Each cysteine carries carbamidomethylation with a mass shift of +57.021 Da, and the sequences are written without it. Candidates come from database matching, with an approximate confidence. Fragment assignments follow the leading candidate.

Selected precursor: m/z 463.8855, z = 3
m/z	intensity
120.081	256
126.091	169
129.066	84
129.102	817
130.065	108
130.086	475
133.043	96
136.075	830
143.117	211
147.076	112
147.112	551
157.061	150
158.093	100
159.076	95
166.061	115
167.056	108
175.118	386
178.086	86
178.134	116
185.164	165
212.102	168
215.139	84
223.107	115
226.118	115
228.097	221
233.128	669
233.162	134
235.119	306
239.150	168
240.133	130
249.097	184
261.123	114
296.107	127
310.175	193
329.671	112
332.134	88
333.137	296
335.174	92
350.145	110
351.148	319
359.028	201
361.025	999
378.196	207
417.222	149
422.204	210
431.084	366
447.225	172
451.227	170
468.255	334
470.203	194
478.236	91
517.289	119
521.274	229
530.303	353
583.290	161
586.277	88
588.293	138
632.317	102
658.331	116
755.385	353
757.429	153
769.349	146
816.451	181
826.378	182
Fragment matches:
y1-18 129.102
y1-17 130.086
Imm-Y 136.075
y1 147.112
a2 233.128
b2 261.123
y6^2 329.671
y3 335.174
y7^2 378.196
y4 422.204
y9^2 478.236
y5 521.274
y6 658.331
y7 755.385
Rank 1: PYSSAEPHVSGMK [high, 99%]
Matched intensity: 34% | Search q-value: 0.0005 | Precursor neutral mass: 1388.635 Da | Order not fixed by the main ion series: P1-Y2, A5-E6, G11-M12

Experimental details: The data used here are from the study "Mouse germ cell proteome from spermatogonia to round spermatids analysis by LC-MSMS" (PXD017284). The sample analysed here came from Mus musculus. Recorded for this sample: material: male germ cells; fraction: fraction 2. Protein digestion was performed with trypsin. Instrument = Q Exactive HF; fragmentation = HCD.